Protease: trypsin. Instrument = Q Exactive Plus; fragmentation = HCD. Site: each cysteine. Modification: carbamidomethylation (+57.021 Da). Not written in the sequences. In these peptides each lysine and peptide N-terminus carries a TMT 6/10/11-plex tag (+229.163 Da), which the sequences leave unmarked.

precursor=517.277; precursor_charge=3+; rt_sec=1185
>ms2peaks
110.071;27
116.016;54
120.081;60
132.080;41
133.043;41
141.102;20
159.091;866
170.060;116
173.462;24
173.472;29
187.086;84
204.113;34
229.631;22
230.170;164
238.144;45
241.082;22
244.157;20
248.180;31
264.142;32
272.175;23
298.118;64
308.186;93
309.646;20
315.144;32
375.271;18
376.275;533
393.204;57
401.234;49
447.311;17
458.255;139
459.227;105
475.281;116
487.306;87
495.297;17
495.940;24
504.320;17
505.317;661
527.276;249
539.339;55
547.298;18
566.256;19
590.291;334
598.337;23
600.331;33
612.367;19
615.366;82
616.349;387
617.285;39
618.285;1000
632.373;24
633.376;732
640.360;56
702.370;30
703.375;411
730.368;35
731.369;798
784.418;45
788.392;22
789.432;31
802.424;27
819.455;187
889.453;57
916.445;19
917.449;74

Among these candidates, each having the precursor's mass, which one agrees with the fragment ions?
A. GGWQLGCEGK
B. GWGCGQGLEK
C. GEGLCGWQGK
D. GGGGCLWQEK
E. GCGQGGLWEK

D: GGGGCLWQEK. b and y ions matched: 1 for A, 2 for B, 1 for C, 9 for D and 2 for E.

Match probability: 0.99
Identified fragments: 133.043: imm C(cam), 159.091: imm W, 230.170: cleaved tag, 244.157: y2-H2O 2+, 308.186: y3-H2O 2+, 315.144: int. WQ, 376.275: y1, 401.234: b3, 458.255: b4, 487.306: y2-H2O, 505.317: y2, 590.291: a5, 615.366: y3-H2O, 616.349: y3-NH3, 618.285: b5, 633.376: y3, 703.375: a6, 731.369: b6, 802.424: y4-NH3, 819.455: y4, 889.453: a7, 917.449: b7